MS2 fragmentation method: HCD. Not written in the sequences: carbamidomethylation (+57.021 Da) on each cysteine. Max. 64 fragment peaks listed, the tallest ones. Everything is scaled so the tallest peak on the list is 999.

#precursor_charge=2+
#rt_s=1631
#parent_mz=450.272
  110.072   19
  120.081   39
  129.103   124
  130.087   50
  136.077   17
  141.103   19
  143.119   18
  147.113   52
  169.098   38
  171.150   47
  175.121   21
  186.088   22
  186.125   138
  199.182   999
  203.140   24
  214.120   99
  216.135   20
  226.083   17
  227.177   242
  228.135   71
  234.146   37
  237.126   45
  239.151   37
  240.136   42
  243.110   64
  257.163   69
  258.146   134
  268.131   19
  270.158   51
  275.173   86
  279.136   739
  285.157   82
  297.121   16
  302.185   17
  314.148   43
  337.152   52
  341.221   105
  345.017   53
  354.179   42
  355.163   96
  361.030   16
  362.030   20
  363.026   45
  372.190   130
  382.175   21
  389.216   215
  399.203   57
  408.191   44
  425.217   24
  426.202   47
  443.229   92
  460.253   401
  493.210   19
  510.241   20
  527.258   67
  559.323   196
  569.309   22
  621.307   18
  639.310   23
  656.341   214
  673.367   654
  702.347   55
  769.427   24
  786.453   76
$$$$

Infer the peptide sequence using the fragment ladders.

With m/z 450.272 and charge 2+, the precursor has a neutral mass of 898.529 Da.

Stepping through the y ions from the C-terminus, beginning from water plus a proton (19.018):
y1 147.113: +128.095 = K
y2 275.173: +128.060 = Q
y3 389.216: +114.043 = N
y4 460.253: +71.037 = A
y5 559.323: +99.070 = V
y6 673.367: +114.044 = N
y7 786.453: +113.086 = L/I
Gap from the last y ion to MH+: 113.08 = L/I

Series: b; read from: N-terminus; start: a proton (1.007):
b2 227.177: +226.170 = possibly L/I + L/I
b3 341.221: +114.044 = N

The peptide LLNVANQK is the match, with a theoretical mass of 898.524 Da. Telling L from I takes more than these masses.

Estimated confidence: 99%
Interpreted peaks: 129.103 (y1-H2O), 130.087 (y1-NH3), 147.113 (y1), 186.088 (AN internal), 186.125 (NV-CO internal), 199.182 (a2), 214.120 (NV internal), 227.177 (b2), 228.135 (LN internal), 243.110 (NQ internal), 257.163 (y2-H2O), 258.146 (y2-NH3), 275.173 (y2), 285.157 (NVA internal), 314.148 (ANQ internal), 341.221 (b3), 372.190 (y3-NH3), 389.216 (y3), 399.203 (NVAN internal), 443.229 (y4-NH3), 460.253 (y4), 559.323 (y5), 656.341 (y6-NH3), 673.367 (y6), 769.427 (y7-NH3), 786.453 (y7)